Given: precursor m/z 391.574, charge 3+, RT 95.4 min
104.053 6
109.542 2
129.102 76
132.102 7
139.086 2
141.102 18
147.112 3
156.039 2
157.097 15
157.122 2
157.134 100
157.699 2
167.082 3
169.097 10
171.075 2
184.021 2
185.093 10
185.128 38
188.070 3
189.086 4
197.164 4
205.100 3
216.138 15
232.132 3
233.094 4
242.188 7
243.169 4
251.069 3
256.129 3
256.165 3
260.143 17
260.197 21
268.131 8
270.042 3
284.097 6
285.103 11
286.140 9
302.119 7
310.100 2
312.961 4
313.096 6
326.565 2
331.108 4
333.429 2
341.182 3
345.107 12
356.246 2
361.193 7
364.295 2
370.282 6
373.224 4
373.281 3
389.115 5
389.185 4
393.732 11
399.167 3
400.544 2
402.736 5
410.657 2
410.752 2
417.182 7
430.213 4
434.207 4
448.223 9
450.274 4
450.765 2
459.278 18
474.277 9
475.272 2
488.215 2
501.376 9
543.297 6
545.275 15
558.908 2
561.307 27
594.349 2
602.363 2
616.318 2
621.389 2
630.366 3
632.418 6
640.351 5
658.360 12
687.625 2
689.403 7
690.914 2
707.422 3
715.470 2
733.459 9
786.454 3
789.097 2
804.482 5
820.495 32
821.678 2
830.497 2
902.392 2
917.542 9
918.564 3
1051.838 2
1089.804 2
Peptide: ALAPSTMKIKI - near certain
Calculated mass: 1171.6999 Da; Share of listed intensity explained: 48%; Cleavages seen: 9 of 10; Measured neutral mass: 1171.700 Da; Residues the ladder does not order: A1-L2
Annotation: y1 +I at 132.102 | y2 +K at 260.197 | y3 +I at 373.281 | y4 +K at 501.376 | y5 +M at 632.418 | y6 +T at 733.459 | y7 +S at 820.495 | y7^2 at 410.752 | y8 +P at 917.542 | y8^2 at 459.278 | b2 +AL at 185.128 | b3 +A at 256.165 | y2-H2O at 242.188 | y2-NH3 at 243.169 | y8-H2O^2 at 450.274 | y8-NH3^2 at 450.765 | a2 at 157.134 | int. APS at 256.129 | int. PST-H2O at 268.131 | int. PST at 286.140 | int. TMK at 361.193 | int. KIK at 370.282 | int. MKI at 373.224 | int. PSTM at 417.182 | int. STMK at 448.223 | int. TMKI at 474.277 | int. PSTMK at 545.275 | int. PSTMKI at 658.360 | imm. M at 104.053

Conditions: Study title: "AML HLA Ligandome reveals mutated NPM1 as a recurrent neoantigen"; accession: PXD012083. Derived from Homo sapiens. Cell lysis, HLA class I capture with W6/32 or HLA-DR capture with L243 on Protein A Sepharose, acetic acid elution, MWCO filtration, C18 StageTip desalting; nanoLC-MS/MS on in-house C18 columns, Orbitrap Elite (patients) or Fusion Lumos (cell lines). Recorded for this sample: material: peripheral blood mononuclear cells; clinical group: acute myeloid leukemia; extract: HLA-bound peptides (immunoprecipitation). No enzymatic digestion preceded the measurement of these peptides. Ion dissociation was performed by HCD.